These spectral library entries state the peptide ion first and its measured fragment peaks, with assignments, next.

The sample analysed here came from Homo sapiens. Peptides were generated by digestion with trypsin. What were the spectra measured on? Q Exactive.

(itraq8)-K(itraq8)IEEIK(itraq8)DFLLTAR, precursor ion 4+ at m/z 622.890
m/z: 102.056 | I: 14 (imm. E)
m/z: 110.072 | I: 50
m/z: 136.076 | I: 17
m/z: 139.087 | I: 19
m/z: 141.093 | I: 22
m/z: 141.103 | I: 12
m/z: 143.100 | I: 32
m/z: 145.100 | I: 35
m/z: 145.110 | I: 13
m/z: 147.109 | I: 27
m/z: 149.117 | I: 14
m/z: 153.109 | I: 15
m/z: 159.092 | I: 12
m/z: 159.104 | I: 11
m/z: 161.111 | I: 10
m/z: 163.098 | I: 11
m/z: 163.111 | I: 17
m/z: 175.119 | I: 40 (y1+)
m/z: 201.183 | I: 100
m/z: 203.184 | I: 46
m/z: 205.190 | I: 31
m/z: 219.193 | I: 57
m/z: 221.194 | I: 23
m/z: 223.201 | I: 15
m/z: 305.209 | I: 32
m/z: 369.257 | I: 52 (b1++)
m/z: 404.279 | I: 25
m/z: 418.294 | I: 14
m/z: 425.798 | I: 15 (b2++)
m/z: 451.315 | I: 80
m/z: 460.290 | I: 13 (y4+)
m/z: 490.321 | I: 16 (b3++)
m/z: 554.846 | I: 15 (b4++)
m/z: 564.398 | I: 23
m/z: 590.367 | I: 19 (b7+++)
m/z: 639.396 | I: 10 (b8+++)
m/z: 720.442 | I: 28 (y6+)
m/z: 728.778 | I: 23
m/z: 757.787 | I: 12
m/z: 835.476 | I: 14 (y7+)
Certainty: high, 90%

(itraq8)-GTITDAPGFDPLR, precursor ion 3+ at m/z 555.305
m/z: 110.072 | I: 6
m/z: 136.076 | I: 7
m/z: 141.093 | I: 11
m/z: 143.100 | I: 13
m/z: 145.100 | I: 10
m/z: 147.109 | I: 8
m/z: 153.108 | I: 8
m/z: 155.081 | I: 14 (internal-PG)
m/z: 158.092 | I: 7 (y1-NH3+)
m/z: 160.088 | I: 14
m/z: 162.094 | I: 17
m/z: 163.111 | I: 6
m/z: 175.119 | I: 41 (y1+)
m/z: 183.150 | I: 9
m/z: 201.183 | I: 18
m/z: 203.184 | I: 10
m/z: 217.082 | I: 11 (internal-TD)
m/z: 219.193 | I: 11
m/z: 221.194 | I: 7
m/z: 255.086 | I: 16
m/z: 257.092 | I: 7
m/z: 259.093 | I: 9
m/z: 265.682 | I: 6
m/z: 305.209 | I: 11
m/z: 362.231 | I: 18 (b1+)
m/z: 368.229 | I: 12 (y3-NH3+)
m/z: 385.256 | I: 100 (y3+)
m/z: 401.217 | I: 8 (y7++)
m/z: 417.177 | I: 11 (internal-PGFD)
m/z: 419.249 | I: 8
m/z: 433.267 | I: 8
m/z: 445.268 | I: 28 (b2-H2O+)
m/z: 451.315 | I: 17
m/z: 463.279 | I: 44 (b2+)
m/z: 548.371 | I: 7 (a3+)
m/z: 558.354 | I: 6 (b3-H2O+)
m/z: 576.362 | I: 14 (b3+)
m/z: 704.372 | I: 26 (y6+)
m/z: 792.436 | I: 35 (b5+)
m/z: 801.425 | I: 33 (y7+)
Certainty: very high, 99%